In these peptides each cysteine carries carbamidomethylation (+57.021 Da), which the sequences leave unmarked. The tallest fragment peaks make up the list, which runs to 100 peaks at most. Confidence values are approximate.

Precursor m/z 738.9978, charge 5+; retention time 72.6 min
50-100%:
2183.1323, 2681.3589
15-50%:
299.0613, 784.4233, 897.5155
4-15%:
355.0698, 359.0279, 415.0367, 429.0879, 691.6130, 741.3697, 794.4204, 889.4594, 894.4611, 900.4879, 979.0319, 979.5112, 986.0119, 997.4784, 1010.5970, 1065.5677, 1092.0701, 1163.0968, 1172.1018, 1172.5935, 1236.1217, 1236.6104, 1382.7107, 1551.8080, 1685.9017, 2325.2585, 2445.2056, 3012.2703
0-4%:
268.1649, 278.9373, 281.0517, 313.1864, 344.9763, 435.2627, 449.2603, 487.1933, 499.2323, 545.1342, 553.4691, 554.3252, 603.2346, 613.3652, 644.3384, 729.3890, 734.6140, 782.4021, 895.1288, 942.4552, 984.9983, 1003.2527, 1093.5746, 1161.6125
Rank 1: KASLNVGNILPLGACPEGTIVSNVEEKVGDRGALGR
Estimated confidence: 90%
PTMs: only the fixed ones
Elemental formula: C157H268N48O52S
Calculated mass: 3689.9523 Da
Cleavages seen: 11 of 35
Protein: Large ribosomal subunit protein uL2 (RPL2, A0A1D8PF08)
Location: 93-128
Protein's organism: Candida albicans
Neutral mass: 3689.953 Da
Residues whose order the peaks leave open: K1-V6, G7-N8, G13-A14, P16-E17, G18-I20, V21-K27, V28-R36
Explained peaks: 268.1649: internal PLG, 449.2603: b9++, 499.2323: internal PLGAC, 554.3252: b11++, 613.3652: b6+, 784.4233: b8+, 894.4611: y26+++, 897.5155: b9+, 900.4879: y9+, 979.0319: y19++, 1010.5970: b10+, 1092.0701: y21++, 1163.0968: y22-H2O++, 1172.1018: y22++, 1172.5935: y22++ isotope, 1236.1217: y24++, 1685.9017: y16+, 2183.1323: y21+, 2681.3589: y26+

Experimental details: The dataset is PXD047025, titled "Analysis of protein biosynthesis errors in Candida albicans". The biological material was derived from Candida albicans. The sample: strain: T0; genotype: wild type; material: cells; medium: YPD; time: exponential phase (OD 1.0-1.5). The digestion used trypsin. Instrument = Q Exactive.